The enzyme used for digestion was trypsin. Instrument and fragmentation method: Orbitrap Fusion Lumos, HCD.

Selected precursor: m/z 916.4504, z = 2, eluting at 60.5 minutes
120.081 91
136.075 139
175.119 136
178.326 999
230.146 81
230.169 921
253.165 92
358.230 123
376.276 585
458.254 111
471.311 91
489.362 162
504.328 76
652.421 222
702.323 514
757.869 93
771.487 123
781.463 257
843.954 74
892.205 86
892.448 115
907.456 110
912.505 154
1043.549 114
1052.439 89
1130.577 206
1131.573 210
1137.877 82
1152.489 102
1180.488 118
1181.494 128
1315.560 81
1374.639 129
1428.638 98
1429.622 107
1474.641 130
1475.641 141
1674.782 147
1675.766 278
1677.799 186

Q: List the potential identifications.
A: {"GMLREDSMMEYLK[TMT6plex]": "99%"}

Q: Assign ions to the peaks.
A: 136.075 is imm. Y, 230.169 is cleaved tag, 376.276 is y1, 458.254 is b4, 489.362 is y2, 652.421 is y3, 702.323 is b6, 781.463 is y4, 907.456 is precursor-H2O++, 912.505 is y5, 1043.549 is y6, 1130.577 is y7, 1131.573 is y7 iso1, 1152.489 is a10, 1180.488 is b10, 1181.494 is b10 iso1, 1374.639 is y9

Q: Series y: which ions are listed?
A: y1, y2, y3, y4, y5, y6, y7 and y9.

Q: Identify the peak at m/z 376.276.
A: The annotation at m/z 376.276 is y1, which stands for the last residue (K), charge 1+.

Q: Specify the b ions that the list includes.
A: b4, b6 and b10.

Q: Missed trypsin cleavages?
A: 1 altogether: after R4.